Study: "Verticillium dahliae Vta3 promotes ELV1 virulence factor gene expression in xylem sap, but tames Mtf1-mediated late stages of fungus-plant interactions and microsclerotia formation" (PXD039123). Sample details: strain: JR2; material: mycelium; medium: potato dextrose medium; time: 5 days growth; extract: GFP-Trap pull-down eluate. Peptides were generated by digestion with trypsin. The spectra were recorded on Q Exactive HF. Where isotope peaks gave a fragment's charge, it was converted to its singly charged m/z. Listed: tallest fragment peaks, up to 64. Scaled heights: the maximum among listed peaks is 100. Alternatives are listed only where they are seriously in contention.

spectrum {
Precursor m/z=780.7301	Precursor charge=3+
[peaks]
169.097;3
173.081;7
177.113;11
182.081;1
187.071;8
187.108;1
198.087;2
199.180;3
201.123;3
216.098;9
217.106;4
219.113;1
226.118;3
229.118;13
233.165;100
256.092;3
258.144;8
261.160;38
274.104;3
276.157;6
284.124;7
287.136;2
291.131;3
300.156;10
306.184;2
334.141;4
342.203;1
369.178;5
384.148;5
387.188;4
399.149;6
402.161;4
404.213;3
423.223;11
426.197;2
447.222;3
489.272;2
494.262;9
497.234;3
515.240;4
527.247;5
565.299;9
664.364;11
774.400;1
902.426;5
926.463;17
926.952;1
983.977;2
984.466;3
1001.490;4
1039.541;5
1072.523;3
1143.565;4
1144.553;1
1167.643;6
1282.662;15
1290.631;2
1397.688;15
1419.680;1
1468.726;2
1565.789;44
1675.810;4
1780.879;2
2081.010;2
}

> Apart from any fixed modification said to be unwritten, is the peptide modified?
Yes, it is modified: deamidation on N10.

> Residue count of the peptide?
It has 21 residues.

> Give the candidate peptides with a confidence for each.
FIIDASQPAN(+0.98)DKIFDVAAFEK, probability 0.99

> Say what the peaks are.
233.17 → a2
1565.79 → y14
261.16 → b2
926.46 → y8
1397.69 → y12
1282.66 → y11
229.12 → internal ID
423.22 → y3
664.36 → y6
300.16 → internal IDA
494.26 → y4
565.30 → y5
216.10 → internal SQ
258.14 → y2-H2O
187.07 → internal DA
284.12 → internal PAN(+0.98)
276.16 → y2
1167.64 → y10
399.15 → internal PAN(+0.98)D
1039.54 → y9
527.25 → internal PAN(+0.98)DK
402.16 → internal DASQ
387.19 → internal IDAS
256.09 → internal DAS-H2O
201.12 → internal ID-CO
274.10 → internal DAS
226.12 → internal QP
169.10 → internal PA
287.14 → internal ASQ
198.09 → internal SQ-H2O
983.98 → y18^2
1468.73 → y13
489.27 → b4
1780.88 → y16
774.40 → y14-H2O^2
342.20 → internal IID
219.11 → internal AF

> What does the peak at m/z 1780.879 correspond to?
The peak at m/z 1780.879 comes from y16, that is, the last 16 residues (SQPANDKIFDVAAFEK), charge 1+.